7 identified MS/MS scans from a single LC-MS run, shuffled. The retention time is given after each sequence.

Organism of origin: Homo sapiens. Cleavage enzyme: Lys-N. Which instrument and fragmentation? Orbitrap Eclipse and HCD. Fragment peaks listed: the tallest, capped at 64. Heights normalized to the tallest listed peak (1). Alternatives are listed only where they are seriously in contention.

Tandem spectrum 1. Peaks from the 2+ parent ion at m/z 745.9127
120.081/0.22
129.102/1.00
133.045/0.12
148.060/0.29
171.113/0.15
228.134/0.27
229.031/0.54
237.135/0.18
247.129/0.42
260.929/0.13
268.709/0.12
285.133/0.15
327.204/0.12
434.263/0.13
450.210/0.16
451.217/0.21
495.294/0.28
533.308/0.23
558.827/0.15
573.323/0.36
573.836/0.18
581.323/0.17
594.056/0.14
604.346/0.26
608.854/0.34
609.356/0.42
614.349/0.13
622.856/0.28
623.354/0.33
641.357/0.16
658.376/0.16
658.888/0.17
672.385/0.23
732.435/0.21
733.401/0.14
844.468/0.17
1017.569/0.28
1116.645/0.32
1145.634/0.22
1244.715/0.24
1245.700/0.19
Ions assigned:
y1+ +E: 148.060
y2+ +V: 247.129
y6+: 573.323
b5+: 533.308
b6+ +A: 604.346
b7+ +K: 732.435
b10+ +EGV: 1017.569
b11+ +V: 1116.645
b11++: 558.827
b13+ +GA: 1244.715
b13++: 622.856
b14++ +V: 672.385
b8-NH3+: 844.468
b13-NH3++: 614.349
VGA internal: 228.134
VVGA internal: 327.204
imm F: 120.081
b13++ 13C: 623.354
What it could be:
* KGFSIAKEGVVGAVE: very strong, 99%
Recorded at 56.3 min

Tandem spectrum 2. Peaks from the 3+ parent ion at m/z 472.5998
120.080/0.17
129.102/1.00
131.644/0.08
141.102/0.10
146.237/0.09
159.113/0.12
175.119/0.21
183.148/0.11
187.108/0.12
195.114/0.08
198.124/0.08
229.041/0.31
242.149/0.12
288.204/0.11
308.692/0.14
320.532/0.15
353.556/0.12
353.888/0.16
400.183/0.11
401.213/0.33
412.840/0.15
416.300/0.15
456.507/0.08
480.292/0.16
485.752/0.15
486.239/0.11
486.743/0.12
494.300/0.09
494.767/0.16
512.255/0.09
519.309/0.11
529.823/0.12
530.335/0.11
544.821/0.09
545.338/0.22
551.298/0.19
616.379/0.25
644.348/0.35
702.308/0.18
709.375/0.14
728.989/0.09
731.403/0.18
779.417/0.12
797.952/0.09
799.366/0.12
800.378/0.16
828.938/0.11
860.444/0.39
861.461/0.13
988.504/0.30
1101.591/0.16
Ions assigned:
y1+ +R: 175.119
y2+ +L: 288.204
y3+ +K: 416.300
y4+ +E: 545.338
y5+ +A: 616.379
y5++: 308.692
y6+ +D: 731.403
y7+ +E: 860.444
y8+ +Q: 988.504
y9+ +L: 1101.591
y9++: 551.298
y11++ +SV: 644.348
y8-H2O++: 485.752
y8-NH3++: 486.239
b2-H2O+: 198.124
y8-NH3++ 13C: 486.743
What it could be:
* KSVLQEDAEKLR: very strong, 99%
Recorded at 34.6 min

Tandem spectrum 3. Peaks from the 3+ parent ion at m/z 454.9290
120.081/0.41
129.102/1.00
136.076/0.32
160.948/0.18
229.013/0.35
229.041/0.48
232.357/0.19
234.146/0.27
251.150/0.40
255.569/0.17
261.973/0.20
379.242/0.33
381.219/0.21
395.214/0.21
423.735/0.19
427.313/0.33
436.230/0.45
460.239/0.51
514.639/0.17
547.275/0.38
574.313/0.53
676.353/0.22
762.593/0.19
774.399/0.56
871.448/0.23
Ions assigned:
y2+ +SK: 234.146
y4+ +PE: 460.239
y5+ +S: 547.275
y8+ +GGL: 774.399
y9+ +P: 871.448
y9++: 436.230
b3+ +KIH: 379.242
y1-H2O+: 129.102
What it could be:
* KIHIPGGLSPESK: very strong, 99%
Recorded at 40.1 min

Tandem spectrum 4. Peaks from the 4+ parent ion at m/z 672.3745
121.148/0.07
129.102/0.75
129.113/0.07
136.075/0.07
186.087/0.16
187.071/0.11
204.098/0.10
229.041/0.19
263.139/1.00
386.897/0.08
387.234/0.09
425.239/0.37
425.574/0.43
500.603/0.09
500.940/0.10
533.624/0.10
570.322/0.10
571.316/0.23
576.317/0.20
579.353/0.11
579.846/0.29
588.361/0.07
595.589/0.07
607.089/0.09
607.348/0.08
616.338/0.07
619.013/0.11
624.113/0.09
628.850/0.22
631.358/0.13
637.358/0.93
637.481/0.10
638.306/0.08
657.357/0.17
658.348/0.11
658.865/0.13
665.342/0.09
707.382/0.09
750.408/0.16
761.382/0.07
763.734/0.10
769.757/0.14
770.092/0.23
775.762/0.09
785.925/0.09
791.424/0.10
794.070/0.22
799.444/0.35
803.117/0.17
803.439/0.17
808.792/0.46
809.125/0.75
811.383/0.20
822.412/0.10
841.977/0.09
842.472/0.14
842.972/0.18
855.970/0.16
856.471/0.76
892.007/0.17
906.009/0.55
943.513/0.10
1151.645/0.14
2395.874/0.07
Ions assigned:
y2+ +PF: 263.139
y11++: 658.865
y12++ +P: 707.382
y14++ +DD: 822.412
y19+++: 763.734
b9++: 579.846
b9+++: 386.897
b10++ +D: 637.358
b10+++: 425.239
b12++ +PE: 750.408
b12+++: 500.603
b13+++ +V: 533.624
b14+++ +Q: 576.317
b15+++ +K: 619.013
b16+++ +D: 657.357
b19+++ +IKN: 775.762
b20+++ +V: 808.792
y8-NH3+: 943.513
b10-NH3++: 628.850
b13-NH3++: 791.424
imm R: 129.113
imm Y: 136.075
b9+++ 13C: 387.234
b10+++ 13C: 425.574
b12+++ 13C: 500.940
b20+++ 13C: 809.125
What it could be:
* KRLIGRRYDDPEVQKDIKNVPF: very strong, 99%
Recorded at 55.2 min

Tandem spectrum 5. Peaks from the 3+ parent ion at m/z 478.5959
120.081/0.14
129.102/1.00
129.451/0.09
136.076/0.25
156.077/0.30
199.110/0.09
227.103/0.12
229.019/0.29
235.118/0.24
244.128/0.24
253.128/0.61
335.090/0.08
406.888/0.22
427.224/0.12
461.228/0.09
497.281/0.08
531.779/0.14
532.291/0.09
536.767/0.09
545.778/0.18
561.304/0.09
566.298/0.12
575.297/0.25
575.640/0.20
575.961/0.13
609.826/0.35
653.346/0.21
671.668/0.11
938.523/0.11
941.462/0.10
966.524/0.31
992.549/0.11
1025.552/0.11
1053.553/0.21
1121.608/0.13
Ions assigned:
y1+ +H: 156.077
y2+ +P: 253.128
y8+: 992.549
y9+ +E: 1121.608
y9++: 561.304
y10++ +P: 609.826
y10+++: 406.888
y11++ +S: 653.346
y2-H2O+: 235.118
b2-NH3+: 199.110
What it could be:
* KSPEDLERLLPH: very strong, 99%
Recorded at 62.0 min

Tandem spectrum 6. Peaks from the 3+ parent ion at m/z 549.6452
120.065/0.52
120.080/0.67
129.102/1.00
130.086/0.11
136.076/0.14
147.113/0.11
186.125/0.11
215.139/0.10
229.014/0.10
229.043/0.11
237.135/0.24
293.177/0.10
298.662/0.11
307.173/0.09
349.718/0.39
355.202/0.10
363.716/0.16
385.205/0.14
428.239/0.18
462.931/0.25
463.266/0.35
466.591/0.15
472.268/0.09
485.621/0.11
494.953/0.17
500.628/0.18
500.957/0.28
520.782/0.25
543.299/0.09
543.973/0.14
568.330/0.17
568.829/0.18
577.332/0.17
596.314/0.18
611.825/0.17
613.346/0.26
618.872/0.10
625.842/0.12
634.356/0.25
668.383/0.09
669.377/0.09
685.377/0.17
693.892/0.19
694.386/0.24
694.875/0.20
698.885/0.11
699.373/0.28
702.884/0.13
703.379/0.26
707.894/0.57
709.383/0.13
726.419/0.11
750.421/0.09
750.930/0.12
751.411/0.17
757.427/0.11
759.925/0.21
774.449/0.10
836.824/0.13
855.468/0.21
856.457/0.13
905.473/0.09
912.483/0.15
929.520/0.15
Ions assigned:
y1+ +T: 120.065
y13++: 759.925
b5+: 613.346
b5++: 307.173
b6+ +L: 726.419
b6++: 363.716
b7+ +E: 855.468
b7++: 428.239
b8+ +G: 912.483
b10++ +KL: 577.332
b11++ +N: 634.356
b12++ +F: 707.894
y2-H2O+: 215.139
y7-H2O+: 774.449
y13-NH3++: 751.411
b5-NH3+: 596.314
b5-NH3++: 298.662
b6-NH3++: 355.202
b10-H2O++: 568.330
b10-NH3++: 568.829
b11-NH3++: 625.842
b12-H2O++: 698.885
b12-NH3++: 699.373
prec-NH3+++: 543.973
GK internal: 186.125
imm F: 120.080
What it could be:
* KRAQELEGKLNFLT: very strong, 99%
Recorded at 54.5 min

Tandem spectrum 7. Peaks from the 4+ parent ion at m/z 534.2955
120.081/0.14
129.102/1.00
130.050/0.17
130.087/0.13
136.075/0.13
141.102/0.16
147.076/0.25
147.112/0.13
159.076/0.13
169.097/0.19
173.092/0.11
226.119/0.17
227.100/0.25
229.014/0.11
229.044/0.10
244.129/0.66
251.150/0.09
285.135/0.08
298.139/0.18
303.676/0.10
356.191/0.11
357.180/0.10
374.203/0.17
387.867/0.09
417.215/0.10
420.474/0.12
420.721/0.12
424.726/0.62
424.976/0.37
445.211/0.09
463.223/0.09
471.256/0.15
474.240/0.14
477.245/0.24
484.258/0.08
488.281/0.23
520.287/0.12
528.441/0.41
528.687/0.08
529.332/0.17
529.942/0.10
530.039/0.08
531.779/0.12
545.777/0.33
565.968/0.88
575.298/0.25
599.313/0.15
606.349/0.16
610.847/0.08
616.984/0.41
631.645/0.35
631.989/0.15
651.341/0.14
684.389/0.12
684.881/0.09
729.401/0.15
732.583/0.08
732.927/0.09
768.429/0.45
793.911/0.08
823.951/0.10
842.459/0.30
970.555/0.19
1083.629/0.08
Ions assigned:
y1+ +K: 147.112
y5+: 529.332
y8+ +PDT: 842.459
y9+ +K: 970.555
y10+ +L: 1083.629
y11++ +H: 610.847
y12++ +F: 684.389
y14++ +PA: 768.429
b4+: 374.203
b5+ +P: 471.256
b6+ +Q: 599.313
y1-H2O+: 129.102
y1-NH3+: 130.087
y15-NH3++: 823.951
b4-H2O+: 356.191
b4-NH3+: 357.180
prec-NH3++++: 530.039
imm F: 120.081
What it could be:
* KSASPQPAFHLKPDTPVSVK: very strong, 99%
Recorded at 44.3 min